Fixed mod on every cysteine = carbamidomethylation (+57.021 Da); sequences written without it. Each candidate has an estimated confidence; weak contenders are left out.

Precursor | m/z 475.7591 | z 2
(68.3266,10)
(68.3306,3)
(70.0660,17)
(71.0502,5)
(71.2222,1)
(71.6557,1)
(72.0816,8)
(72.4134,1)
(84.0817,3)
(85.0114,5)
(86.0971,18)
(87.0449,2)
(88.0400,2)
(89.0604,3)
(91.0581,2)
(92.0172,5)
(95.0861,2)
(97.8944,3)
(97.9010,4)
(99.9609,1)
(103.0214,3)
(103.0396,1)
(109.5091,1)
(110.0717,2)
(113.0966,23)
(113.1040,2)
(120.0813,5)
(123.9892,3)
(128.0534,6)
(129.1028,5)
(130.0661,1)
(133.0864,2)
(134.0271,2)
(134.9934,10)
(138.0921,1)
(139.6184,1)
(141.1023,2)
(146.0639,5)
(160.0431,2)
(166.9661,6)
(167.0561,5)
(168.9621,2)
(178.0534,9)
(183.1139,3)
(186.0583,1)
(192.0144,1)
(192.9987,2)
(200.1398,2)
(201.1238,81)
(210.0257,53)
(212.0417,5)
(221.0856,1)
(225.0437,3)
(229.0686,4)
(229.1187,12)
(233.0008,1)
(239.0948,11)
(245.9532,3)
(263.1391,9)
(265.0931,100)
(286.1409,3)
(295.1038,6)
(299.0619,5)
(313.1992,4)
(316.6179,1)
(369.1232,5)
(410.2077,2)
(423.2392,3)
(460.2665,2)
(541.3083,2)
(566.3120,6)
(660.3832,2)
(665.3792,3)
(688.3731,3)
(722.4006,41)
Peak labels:
  263.1391 y2 +PF
  410.2077 y3 +F
  566.3120 y4 +R
  665.3792 y5 +V
  722.4006 y6 +G
  229.1187 b2 +DL
  286.1409 b3 +G
  541.3083 b5 +VR
  688.3731 b6 +F
  88.0400 a1
  201.1238 a2
  660.3832 a6
  313.1992 int. GVR
  460.2665 int. GVRF
  70.0660 immonium P
  72.0816 immonium V
  86.0971 immonium L/I
  120.0813 immonium F
Suggested sequence: DLGVRFPF
How sure: 0.95
Modifications: none
Elemental formula: C46H67N11O11
Monoisotopic mass: 949.5022 Da
Precursor error: +1.6 ppm
Share of listed intensity explained: 38%
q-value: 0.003
Specificity: one end was not made by the enzyme

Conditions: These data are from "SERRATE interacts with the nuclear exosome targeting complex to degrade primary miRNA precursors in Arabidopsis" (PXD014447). The sample originates from Arabidopsis thaliana. The proteins underwent trypsin digestion. Instrument = Q Exactive.